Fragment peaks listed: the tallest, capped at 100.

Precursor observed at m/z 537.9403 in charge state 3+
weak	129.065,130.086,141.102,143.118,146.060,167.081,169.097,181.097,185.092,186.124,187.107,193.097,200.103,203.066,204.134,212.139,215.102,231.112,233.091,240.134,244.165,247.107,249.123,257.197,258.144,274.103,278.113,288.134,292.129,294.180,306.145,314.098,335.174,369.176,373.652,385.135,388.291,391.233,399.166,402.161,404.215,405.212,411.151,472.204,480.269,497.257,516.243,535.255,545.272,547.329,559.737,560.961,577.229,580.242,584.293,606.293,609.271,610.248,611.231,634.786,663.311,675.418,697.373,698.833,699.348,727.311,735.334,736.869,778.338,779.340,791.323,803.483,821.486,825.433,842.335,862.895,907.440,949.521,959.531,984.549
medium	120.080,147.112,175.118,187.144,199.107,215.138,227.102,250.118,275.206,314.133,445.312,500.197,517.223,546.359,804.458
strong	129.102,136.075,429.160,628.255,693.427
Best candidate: PESDAQYQFTGIKK
Match confidence: 99%
Alternatives: n/a
Formula: C72H110N18O24 | Mass error: +3.1 ppm | Matched intensity: 61% | Cleavages seen: 12 of 13 | Neutral mass: 1610.799 Da
Assigned peaks:
- 136.075: Y immonium
- 129.102: y1-H2O
- 628.255: b6
- 693.427: y6
- 429.160: b4
- 500.197: b5
- 275.206: y2
- 546.359: y5
- 227.102: b2
- 804.458: y7-NH3
- 199.107: a2
- 445.312: y4
- 120.080: F immonium
- 147.112: y1
- 314.133: b3
- 984.549: y8
- 821.486: y7
- 472.204: a5
- 130.086: y1-NH3
- 292.129: int QY
- 288.134: int FTG-H2O
- 610.248: b6-H2O
- 231.112: int FT-H2O
- 411.151: b4-H2O
- 791.323: b7
- 402.161: int SDAQ
- 274.103: int SDA
- 611.231: b6-NH3
- 306.145: int FTG
- 200.103: int AQ
- 249.123: int FT
- 257.197: y2-H2O
- 675.418: y6-H2O
- 803.483: y7-H2O
- 388.291: y3
- 203.066: int SD

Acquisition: The sample analysed here came from Homo sapiens. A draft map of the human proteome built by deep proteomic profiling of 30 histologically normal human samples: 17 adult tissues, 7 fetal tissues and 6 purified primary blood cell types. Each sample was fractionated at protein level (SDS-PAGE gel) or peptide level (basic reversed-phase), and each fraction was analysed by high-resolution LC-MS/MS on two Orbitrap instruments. Sample conditions: clinical group: histologically normal; time: fetal; material: heart; extract: basic reversed-phase peptide fractionation; method: basic reversed-phase fractionation, LTQ Orbitrap Elite; fraction: 27. The technique used to fragment the peptides was HCD.